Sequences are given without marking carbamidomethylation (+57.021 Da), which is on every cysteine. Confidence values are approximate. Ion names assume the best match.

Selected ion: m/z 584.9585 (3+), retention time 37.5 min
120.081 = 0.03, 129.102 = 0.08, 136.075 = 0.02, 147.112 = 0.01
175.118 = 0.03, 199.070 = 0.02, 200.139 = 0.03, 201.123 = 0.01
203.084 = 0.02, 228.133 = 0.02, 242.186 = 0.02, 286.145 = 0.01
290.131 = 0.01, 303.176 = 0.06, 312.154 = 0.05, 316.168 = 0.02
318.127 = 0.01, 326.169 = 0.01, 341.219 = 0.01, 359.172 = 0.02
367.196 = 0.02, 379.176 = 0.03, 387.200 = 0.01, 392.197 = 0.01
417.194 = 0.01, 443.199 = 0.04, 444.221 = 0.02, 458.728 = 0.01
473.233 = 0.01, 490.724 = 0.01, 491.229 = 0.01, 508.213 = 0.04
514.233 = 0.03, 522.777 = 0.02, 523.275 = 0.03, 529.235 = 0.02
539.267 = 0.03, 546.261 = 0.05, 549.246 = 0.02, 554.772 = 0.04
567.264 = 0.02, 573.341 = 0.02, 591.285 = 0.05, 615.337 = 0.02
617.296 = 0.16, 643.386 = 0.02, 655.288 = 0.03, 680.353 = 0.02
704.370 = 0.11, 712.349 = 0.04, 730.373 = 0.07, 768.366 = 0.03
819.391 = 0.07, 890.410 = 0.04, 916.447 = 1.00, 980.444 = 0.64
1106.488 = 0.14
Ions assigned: 175.12 -> y1; 379.18 -> y3; 508.21 -> y4; 655.29 -> y5; 768.37 -> y6; 980.44 -> y8; 490.72 -> y8++; 554.77 -> y9++; 712.35 -> y12++; 591.29 -> y5-CH4SO; 704.37 -> y6-CH4SO; 819.39 -> y7-CH4SO; 916.45 -> y8-CH4SO; 458.73 -> y8-CH4SO++; 522.78 -> y9-CH4SO++; 546.26 -> y9-NH3++; 680.35 -> y12-CH4SO++; 199.07 -> b2-H2O; 312.15 -> b3-H2O; 443.20 -> b4-H2O; 514.23 -> b5-H2O; 316.17 -> internal-IMA; 326.17 -> internal-PDL; 473.23 -> internal-PDLF; 120.08 -> immonium F
Sequences that fit:
- ESIMALKPDLFEGM[Oxidation]R [0.99]
Modified residues: oxidation on M14
Molecular formula: C76H125N19O24S2
Precursor mass error: -2.8 ppm
Intensity explained: 70%
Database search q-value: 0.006
Neutral mass: 1751.854 Da
Stretches of unproven order: E1-I3, M4-L6, P8-D9, G13-M14

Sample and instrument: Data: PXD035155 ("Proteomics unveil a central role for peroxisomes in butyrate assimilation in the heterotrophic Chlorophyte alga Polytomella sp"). This one is from Polytomella sp. SAG 198.80. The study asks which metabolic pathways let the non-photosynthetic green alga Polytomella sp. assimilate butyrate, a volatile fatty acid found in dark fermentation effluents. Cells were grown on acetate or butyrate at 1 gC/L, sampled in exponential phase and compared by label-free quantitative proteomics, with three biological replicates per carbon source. The enzyme used for digestion was trypsin. Instrument used: Q Exactive HF.